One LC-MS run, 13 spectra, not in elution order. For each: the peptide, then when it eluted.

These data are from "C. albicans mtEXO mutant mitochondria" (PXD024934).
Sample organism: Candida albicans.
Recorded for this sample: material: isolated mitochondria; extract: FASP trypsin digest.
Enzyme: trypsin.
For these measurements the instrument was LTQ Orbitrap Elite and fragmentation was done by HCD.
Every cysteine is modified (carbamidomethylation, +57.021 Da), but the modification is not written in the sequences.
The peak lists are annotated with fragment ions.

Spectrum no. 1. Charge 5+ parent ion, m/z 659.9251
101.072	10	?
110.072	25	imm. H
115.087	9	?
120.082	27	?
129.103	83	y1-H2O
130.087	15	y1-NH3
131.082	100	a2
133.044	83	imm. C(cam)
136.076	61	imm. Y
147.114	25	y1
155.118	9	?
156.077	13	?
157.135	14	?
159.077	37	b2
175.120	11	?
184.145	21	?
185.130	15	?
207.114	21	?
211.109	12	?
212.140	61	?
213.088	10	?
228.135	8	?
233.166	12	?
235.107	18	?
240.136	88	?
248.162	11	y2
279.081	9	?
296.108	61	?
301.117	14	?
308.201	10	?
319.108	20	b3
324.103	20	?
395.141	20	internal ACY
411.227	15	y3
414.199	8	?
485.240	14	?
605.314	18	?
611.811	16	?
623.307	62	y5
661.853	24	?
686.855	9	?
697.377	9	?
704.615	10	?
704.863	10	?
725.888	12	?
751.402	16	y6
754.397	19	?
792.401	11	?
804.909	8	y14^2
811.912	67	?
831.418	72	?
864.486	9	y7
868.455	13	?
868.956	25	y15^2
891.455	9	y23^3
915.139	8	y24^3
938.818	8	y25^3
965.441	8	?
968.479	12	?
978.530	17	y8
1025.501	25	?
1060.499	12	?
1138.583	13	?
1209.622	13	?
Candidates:
  SACYAALDDHENVIKDTTEAINLKPDYTK (99%)
RT: 101.0 min

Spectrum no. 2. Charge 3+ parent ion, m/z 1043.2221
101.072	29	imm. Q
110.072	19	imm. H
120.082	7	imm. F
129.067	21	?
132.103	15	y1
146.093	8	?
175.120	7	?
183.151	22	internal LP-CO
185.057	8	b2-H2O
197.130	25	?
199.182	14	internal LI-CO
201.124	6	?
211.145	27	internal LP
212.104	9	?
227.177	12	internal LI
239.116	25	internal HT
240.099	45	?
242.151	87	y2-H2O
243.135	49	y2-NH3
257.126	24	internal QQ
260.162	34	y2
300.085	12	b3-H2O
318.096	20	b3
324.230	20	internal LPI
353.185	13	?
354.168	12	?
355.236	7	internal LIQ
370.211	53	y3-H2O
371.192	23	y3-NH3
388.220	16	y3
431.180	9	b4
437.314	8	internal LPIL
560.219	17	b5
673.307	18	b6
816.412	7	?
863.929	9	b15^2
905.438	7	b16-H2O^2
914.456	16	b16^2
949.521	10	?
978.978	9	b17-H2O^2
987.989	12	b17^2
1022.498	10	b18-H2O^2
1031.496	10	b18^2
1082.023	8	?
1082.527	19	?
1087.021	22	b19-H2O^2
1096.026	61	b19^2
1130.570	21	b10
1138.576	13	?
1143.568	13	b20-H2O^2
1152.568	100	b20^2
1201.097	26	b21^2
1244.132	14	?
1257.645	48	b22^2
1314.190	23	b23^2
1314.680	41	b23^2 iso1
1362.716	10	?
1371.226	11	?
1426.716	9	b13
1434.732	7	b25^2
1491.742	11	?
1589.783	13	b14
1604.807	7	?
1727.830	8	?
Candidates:
  DSDLELITSRPAQYHTFSELPILIQQI (99%)
RT: 168.3 min

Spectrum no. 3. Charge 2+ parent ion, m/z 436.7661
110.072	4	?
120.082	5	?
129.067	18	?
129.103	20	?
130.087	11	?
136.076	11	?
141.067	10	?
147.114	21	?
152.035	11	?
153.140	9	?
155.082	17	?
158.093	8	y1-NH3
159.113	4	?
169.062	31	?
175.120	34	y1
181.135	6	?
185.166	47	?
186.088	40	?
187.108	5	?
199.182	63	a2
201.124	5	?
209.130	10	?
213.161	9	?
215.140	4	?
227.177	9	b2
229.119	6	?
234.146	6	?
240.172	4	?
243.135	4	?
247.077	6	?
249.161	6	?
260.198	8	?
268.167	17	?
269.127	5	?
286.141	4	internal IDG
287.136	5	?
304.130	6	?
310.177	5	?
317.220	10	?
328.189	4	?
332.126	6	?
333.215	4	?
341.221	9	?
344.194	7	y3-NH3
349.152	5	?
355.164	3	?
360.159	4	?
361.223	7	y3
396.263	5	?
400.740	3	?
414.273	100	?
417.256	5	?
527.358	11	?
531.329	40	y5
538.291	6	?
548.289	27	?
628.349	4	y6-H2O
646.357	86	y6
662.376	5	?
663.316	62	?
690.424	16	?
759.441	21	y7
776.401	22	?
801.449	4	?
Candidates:
  IIDGISVR (99%)
RT: 59.1 min

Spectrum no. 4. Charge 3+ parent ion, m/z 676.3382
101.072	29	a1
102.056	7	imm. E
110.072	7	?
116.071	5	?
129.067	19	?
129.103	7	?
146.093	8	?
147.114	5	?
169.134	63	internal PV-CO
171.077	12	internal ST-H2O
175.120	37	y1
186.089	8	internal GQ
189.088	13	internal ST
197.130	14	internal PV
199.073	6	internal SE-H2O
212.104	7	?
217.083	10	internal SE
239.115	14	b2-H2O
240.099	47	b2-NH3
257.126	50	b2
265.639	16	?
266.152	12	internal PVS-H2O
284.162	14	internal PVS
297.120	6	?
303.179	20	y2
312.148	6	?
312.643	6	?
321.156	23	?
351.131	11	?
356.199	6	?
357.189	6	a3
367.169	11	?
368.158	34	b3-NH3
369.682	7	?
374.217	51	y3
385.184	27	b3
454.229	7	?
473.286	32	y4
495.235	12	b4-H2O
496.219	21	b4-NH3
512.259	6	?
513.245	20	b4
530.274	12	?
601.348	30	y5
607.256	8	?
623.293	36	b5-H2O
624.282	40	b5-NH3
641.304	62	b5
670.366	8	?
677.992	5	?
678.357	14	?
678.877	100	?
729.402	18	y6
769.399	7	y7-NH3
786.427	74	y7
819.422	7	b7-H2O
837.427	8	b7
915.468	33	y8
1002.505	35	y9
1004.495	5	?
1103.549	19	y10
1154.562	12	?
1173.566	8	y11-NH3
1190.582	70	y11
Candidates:
  QQQQQPVSTSEGQQVAQR (99%)
RT: 34.6 min

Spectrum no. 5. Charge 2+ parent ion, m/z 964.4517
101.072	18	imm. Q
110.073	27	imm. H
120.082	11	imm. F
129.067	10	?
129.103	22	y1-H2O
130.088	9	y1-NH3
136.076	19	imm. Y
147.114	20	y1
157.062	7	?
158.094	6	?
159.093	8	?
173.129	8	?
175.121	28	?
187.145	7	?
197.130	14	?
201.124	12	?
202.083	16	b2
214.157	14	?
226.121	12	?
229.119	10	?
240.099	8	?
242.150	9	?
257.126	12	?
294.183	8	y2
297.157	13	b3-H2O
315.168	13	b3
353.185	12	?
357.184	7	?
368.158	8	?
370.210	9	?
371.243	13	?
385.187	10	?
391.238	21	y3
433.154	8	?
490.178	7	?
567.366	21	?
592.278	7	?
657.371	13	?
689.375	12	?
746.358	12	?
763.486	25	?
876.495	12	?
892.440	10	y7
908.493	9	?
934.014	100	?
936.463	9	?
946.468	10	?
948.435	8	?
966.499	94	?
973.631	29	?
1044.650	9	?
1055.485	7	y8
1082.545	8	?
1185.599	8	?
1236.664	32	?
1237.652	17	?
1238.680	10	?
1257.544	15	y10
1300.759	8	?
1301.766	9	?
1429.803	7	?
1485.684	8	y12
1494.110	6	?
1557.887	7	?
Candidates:
  NSIQDLSDYHNSYPFK (99%)
RT: 86.5 min

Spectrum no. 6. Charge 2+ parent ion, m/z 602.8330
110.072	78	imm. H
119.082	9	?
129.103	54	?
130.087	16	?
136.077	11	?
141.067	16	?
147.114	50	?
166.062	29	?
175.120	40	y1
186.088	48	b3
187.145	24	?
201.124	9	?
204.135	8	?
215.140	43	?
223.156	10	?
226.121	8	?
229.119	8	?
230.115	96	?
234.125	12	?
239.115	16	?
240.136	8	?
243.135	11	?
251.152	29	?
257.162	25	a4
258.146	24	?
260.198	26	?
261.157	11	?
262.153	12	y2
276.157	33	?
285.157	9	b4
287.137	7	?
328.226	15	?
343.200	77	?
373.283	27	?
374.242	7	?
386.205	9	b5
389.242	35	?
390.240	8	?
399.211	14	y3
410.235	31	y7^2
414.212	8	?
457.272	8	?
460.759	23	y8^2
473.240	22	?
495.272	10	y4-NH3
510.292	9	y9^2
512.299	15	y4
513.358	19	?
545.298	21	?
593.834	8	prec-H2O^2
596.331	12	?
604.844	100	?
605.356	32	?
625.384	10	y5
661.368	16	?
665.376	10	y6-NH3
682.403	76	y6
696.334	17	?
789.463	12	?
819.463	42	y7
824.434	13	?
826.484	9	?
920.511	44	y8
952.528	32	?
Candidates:
  GGAVTHGLLHSR (99%)
RT: 29.8 min

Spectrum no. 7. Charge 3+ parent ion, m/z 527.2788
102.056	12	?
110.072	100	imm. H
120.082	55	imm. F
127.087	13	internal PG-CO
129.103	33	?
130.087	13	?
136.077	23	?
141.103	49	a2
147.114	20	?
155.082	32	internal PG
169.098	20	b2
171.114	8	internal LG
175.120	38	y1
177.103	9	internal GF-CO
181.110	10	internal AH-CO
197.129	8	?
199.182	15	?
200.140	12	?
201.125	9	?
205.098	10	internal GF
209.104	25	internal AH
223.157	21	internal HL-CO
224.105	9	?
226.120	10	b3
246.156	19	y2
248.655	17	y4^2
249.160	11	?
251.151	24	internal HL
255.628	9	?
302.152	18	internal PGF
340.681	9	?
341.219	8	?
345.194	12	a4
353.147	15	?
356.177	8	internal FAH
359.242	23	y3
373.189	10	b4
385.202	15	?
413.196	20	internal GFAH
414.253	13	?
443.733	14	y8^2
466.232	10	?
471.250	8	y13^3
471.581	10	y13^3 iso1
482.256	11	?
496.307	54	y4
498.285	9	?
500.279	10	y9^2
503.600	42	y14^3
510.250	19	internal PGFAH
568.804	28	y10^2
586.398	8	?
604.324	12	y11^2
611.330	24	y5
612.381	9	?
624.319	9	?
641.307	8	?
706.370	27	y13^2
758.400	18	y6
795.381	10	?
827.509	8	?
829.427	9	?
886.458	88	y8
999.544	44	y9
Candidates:
  APGFAHLGAFDHIAR (99%)
RT: 77.8 min

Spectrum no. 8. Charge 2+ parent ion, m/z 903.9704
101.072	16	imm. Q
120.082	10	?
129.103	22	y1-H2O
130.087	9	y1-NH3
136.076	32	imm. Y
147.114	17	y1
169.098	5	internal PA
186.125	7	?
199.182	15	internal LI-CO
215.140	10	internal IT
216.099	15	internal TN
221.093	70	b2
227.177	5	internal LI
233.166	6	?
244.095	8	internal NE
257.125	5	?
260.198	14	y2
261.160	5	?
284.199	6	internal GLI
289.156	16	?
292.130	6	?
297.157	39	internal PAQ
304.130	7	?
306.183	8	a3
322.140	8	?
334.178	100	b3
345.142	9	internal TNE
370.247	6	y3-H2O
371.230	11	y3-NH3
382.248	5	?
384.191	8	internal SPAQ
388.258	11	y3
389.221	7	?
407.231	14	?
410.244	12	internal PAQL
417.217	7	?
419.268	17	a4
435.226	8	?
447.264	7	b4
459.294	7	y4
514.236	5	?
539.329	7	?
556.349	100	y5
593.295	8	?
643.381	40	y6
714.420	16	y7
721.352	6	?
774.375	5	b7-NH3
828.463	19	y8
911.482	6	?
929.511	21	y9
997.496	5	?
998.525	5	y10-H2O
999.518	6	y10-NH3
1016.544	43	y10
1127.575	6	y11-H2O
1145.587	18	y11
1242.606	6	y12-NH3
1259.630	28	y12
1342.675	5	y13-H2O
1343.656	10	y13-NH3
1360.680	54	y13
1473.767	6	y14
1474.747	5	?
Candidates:
  YGLITNESTNASPAQLK (99%)
Probably co-isolated: LFQQYQYIQSQSSGK, charge 2, m/z 902.95; its peaks: 261.160 -> b2, 389.221 -> b3, 593.295 -> y6, 721.352 -> y7, 997.496 -> y9
RT: 73.7 min

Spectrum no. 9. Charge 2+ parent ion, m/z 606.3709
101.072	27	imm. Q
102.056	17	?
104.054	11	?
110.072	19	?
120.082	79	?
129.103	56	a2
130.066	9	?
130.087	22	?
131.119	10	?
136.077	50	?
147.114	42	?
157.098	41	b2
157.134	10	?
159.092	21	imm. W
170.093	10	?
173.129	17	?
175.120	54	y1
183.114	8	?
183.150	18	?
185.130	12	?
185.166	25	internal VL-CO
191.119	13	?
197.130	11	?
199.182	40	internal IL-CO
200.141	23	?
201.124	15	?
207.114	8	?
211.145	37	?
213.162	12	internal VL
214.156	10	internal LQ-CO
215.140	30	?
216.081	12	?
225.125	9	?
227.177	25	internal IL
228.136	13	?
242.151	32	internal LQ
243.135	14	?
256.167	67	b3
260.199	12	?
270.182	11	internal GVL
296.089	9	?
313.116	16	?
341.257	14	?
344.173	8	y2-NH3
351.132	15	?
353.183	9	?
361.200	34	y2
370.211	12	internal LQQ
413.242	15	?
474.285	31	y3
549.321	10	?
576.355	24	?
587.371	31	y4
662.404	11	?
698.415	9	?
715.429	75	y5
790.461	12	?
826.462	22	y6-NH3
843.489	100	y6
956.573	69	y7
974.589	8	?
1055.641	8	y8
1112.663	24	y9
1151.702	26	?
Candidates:
  VGVLQQILWR (99%)
RT: 126.4 min

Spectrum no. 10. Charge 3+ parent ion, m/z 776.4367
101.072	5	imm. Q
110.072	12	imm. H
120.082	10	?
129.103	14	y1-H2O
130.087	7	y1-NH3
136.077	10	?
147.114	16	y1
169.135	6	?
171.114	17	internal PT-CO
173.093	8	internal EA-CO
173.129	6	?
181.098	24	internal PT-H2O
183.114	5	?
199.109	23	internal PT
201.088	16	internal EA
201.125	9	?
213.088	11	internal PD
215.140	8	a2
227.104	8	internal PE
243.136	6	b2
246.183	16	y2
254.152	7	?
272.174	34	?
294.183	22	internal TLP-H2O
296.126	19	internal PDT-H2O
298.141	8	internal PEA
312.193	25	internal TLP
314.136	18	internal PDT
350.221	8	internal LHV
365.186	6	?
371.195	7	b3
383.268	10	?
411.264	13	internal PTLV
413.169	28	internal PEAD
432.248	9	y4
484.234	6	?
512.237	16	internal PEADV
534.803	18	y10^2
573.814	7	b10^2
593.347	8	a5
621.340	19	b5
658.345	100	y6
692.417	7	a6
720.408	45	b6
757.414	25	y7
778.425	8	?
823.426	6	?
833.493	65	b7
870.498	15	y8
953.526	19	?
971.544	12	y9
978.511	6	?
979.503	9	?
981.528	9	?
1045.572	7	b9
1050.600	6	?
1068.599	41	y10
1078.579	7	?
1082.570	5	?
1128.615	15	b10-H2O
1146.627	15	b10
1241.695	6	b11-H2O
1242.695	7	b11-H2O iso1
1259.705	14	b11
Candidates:
  LEQLHVIPDTLPTLVPEADVK (99%)
RT: 127.7 min

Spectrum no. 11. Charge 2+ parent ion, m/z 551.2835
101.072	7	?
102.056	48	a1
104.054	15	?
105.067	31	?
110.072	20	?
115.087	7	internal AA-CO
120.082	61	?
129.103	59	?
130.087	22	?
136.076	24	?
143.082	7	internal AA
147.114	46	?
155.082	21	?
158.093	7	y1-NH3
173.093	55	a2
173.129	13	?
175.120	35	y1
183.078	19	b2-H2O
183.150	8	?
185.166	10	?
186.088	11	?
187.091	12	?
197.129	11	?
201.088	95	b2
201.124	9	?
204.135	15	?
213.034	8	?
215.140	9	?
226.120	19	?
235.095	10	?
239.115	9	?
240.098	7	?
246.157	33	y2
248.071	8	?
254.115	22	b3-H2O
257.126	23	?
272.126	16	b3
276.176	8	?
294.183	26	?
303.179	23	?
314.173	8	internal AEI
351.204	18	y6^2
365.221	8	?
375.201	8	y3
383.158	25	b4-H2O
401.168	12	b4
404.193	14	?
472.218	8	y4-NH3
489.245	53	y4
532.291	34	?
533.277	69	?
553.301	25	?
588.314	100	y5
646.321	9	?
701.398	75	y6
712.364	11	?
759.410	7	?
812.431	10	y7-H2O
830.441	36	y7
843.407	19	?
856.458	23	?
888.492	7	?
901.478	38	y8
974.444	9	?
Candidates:
  EAAEIVNEAR (99%)
RT: 37.9 min

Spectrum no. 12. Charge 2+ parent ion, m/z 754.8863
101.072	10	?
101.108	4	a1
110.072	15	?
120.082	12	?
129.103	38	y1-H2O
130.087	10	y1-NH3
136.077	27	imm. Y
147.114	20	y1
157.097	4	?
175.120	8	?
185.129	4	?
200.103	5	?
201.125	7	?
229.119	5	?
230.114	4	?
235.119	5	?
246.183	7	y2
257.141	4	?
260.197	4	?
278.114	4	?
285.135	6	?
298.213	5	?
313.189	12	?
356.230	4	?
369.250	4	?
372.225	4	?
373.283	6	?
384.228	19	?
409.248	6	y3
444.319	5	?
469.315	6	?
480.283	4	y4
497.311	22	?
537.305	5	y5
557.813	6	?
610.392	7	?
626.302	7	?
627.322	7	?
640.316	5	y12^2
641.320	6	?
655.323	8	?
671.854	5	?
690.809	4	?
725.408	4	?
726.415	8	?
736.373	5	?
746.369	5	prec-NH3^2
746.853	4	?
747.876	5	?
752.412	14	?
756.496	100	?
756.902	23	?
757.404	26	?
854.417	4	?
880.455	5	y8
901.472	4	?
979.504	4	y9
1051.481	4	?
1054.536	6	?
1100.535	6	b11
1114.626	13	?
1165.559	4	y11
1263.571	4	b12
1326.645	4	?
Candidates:
  KTNGEVIDDGAYVK (99%)
RT: 42.1 min

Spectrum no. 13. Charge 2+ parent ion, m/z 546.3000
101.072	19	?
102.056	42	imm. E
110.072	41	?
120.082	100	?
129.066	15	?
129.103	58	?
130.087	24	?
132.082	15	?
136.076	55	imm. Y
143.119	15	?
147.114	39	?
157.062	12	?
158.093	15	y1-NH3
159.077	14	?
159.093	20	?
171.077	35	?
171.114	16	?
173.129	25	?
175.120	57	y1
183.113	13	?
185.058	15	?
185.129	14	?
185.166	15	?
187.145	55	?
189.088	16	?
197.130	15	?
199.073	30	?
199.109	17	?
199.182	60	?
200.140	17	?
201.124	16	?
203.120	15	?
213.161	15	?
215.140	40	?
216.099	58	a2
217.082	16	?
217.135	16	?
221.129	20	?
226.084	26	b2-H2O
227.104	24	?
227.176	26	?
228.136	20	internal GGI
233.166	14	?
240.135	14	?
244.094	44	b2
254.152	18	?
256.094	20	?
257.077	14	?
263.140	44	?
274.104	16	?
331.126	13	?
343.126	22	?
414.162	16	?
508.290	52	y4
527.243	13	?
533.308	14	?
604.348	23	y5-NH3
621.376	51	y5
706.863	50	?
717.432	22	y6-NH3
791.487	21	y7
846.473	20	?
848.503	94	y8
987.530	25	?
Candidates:
  NEGGILGLYR (99%)
RT: 86.7 min